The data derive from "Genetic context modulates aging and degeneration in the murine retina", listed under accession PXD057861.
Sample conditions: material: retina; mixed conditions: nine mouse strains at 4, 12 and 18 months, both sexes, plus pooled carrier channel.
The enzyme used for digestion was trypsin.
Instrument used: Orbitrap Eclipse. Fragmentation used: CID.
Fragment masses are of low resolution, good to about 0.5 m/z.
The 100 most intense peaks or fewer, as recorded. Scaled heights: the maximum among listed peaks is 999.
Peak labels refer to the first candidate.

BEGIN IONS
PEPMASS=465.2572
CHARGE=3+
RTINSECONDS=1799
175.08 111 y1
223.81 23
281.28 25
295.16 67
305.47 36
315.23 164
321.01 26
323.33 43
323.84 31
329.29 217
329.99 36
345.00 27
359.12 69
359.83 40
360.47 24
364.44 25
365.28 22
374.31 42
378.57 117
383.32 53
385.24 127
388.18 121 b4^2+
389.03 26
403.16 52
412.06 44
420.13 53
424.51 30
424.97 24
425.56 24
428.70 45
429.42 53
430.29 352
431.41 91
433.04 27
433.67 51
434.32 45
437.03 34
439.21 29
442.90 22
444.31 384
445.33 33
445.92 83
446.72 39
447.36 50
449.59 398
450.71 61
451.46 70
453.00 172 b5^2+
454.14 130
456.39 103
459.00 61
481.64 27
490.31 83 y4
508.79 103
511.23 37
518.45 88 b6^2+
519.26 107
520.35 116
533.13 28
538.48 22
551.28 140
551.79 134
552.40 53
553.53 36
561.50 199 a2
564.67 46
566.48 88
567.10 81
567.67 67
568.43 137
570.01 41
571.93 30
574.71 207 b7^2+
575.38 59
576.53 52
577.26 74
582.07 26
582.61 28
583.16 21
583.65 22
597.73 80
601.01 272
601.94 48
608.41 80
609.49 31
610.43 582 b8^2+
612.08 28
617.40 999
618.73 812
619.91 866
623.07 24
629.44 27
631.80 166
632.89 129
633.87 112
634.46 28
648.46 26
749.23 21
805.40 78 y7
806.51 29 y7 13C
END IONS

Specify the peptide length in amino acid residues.
A total of 9 residues.

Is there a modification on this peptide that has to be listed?
Yes, record a TMTpro tag on the N-terminus.

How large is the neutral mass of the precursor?
The m/z less the proton mass (1.00728), all multiplied by 3, is 1392.750 Da.

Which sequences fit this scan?
[+304.2071]-QRGEEMIAR
Confidence: 98%
Competing matches: nothing close